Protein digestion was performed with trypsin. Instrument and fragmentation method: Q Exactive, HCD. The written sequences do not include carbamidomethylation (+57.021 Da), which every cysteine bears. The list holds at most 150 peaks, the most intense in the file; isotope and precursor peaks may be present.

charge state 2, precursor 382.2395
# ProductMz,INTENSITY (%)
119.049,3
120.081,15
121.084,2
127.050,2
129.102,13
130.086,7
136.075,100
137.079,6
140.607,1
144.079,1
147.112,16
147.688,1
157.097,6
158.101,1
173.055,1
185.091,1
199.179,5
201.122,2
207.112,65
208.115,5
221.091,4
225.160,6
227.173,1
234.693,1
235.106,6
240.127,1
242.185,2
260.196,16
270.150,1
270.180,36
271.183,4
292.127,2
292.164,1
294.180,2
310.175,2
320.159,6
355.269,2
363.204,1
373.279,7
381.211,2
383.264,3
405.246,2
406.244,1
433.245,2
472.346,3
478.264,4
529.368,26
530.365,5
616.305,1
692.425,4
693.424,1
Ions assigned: {"147.112": "y(1)", "260.196": "y(2)", "373.279": "y(3)", "472.346": "y(4)", "529.368": "y(5)", "692.425": "y(6)", "235.106": "b(2)", "292.127": "b(3)", "129.102": "y(1)-H2O", "130.086": "y(1)-NH3", "242.185": "y(2)-H2O", "355.269": "y(3)-H2O", "207.112": "a(2)", "157.097": "int GV", "199.179": "int LI-CO", "221.091": "int YG", "227.173": "int LI", "270.180": "int GVL", "320.159": "int YGV", "383.264": "int GVLI", "433.245": "int YGVL", "136.075": "Imm-Y", "137.079": "Imm-Y isotope", "158.101": "int GV isotope", "208.115": "a(2) isotope", "271.183": "int GVL isotope", "693.424": "y(6) isotope"}
First choice: AYGVLIK 99%
Modified residues: none; Formula: C37H62N8O9; Monoisotopic mass: 762.4640 Da; Precursor error: +0.6 ppm